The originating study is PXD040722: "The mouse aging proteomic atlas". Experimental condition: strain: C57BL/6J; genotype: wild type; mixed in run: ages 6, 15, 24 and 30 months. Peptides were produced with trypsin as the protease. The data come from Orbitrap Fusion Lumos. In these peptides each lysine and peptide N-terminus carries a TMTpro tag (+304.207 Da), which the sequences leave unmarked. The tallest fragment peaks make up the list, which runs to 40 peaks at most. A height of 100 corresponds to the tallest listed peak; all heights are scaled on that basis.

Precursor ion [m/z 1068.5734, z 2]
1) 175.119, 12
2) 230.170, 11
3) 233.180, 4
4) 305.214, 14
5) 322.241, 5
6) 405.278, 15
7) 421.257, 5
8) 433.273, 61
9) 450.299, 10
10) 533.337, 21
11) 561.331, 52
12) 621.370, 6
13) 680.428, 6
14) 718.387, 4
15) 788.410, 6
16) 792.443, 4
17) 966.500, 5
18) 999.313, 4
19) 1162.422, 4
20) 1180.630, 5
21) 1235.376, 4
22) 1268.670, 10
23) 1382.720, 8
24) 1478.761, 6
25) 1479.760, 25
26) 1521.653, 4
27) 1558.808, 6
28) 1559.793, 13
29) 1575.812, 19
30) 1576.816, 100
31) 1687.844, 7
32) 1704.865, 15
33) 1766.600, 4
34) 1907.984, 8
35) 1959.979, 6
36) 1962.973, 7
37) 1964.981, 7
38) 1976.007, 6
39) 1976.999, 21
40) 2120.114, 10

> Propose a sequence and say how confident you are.
QQPPNSITSSGNSLFVR [0.99]

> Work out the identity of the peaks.
433.273 is b1 | 561.331 is b2 | 533.337 is a2 | 1575.812 is y15 | 405.278 is a1 | 305.214 is cleaved tag | 175.119 is y1 | 621.370 is y5 | 788.410 is y15++ | 1478.761 is y14 | 1180.630 is y11 | 421.257 is y3 | 966.500 is y9 | 718.387 is y6-NH3 | 792.443 is y7

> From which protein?
Cubilin (Cubn, Q9JLB4), residues 1584 to 1600.